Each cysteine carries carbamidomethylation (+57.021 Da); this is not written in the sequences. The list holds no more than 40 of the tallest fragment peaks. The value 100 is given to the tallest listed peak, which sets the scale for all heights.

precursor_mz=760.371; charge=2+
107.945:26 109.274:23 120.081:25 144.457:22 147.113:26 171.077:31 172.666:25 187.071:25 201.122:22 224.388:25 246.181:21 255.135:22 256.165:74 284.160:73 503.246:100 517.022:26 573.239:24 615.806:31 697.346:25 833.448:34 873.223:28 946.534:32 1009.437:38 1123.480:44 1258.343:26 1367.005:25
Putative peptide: (+42.01)-AGLINFEDENEVK
Estimated confidence: very strong
Molecular formula: C66H102N16O25; Intensity explained: 38%; Source protein: Cytochrome c oxidase assembly factor 7 (COA7, A0A671V8S5); Organism: Sparus aurata; Measured neutral mass: 1518.727 Da; Order not fixed by the main ion series: A1-G2, F6-E11
Fragment annotation: {"immonium F": 120.08, "y1": 147.11, "b2": 171.08, "y2": 246.18, "a3": 256.17, "b3": 284.16, "y8": 1009.44, "y9": 1123.48}

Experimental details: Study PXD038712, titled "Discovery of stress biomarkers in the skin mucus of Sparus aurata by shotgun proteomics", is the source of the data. Organism of origin: Sparus aurata. Sample details: material: skin mucus; treatment: hypoxia. The protein sample was treated with trypsin for digestion. Measured on Q Exactive.